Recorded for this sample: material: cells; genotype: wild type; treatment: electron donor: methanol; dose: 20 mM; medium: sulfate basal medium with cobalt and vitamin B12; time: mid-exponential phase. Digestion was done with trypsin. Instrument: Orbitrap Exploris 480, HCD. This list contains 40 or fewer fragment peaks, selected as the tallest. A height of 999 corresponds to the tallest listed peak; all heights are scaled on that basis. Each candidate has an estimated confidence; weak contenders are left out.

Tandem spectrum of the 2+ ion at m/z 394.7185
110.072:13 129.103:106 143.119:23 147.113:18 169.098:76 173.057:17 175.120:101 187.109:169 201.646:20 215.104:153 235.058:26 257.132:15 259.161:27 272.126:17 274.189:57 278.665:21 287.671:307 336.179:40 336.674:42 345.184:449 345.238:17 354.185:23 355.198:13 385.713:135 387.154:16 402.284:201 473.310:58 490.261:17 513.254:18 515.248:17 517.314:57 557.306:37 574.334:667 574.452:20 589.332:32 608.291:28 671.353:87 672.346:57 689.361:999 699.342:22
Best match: VDGDKVR
Match probability: 99%
Alternative assignments: n/a
PTMs: none
Calculated mass: 787.4188 Da
Error: +4.6 ppm
Share of listed intensity explained: 86%
Bonds covered: 6 of 6
Measured neutral mass: 787.422 Da
Stretches of unproven order: none
Ion assignments: {"y(6)": 689.36, "y(5)": 574.33, "y(6)(2+)": 345.18, "y(5)(2+)": 287.67, "y(3)": 402.28, "a(2)": 187.11, "b(2)": 215.10, "precursor-18(2+)": 385.71, "y(1)": 175.12, "y(6)-18": 671.35, "y(4)": 517.31, "y(2)": 274.19, "y(6)-17(2+)": 336.67, "y(6)-18(2+)": 336.18, "y(5)-17": 557.31, "y(4)(2+)": 259.16, "y(5)-18(2+)": 278.67, "int DG": 173.06, "b(3)": 272.13, "b(5)": 515.25, "b(4)": 387.15}